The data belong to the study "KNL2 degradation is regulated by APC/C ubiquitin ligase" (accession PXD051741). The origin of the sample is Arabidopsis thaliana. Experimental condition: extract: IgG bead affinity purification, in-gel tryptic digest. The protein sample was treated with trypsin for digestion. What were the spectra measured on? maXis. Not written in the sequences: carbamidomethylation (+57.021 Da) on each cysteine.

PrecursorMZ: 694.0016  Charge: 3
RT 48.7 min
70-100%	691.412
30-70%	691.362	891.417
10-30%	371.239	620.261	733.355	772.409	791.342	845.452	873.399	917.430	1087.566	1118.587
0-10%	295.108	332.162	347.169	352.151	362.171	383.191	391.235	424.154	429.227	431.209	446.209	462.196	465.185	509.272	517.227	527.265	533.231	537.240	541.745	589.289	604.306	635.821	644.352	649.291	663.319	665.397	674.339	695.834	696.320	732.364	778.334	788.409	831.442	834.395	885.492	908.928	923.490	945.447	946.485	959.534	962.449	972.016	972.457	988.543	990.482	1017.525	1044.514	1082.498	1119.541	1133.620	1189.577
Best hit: MISTSEEIAQVGTISAN[Deamidated]GDR 0.98
PTMs: deamidation on N17 | Formula: C84H142N24O35S | Theoretical neutral mass: 2078.9790 Da | Mass error: +1.9 ppm | Bonds covered: 13 of 19 | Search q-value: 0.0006
Matched peaks: 347.169 is y(3); 462.196 is y(4); 533.231 is y(5); 620.261 is y(6); 733.355 is y(7); 834.395 is y(8); 446.209 is y(9)^2+; 990.482 is y(10); 332.162 is b(3); 649.291 is b(6); 778.334 is b(7); 891.417 is b(8); 962.449 is b(9); 1189.577 is b(11); 972.457 is y(10)-H2O; 873.399 is b(8)-H2O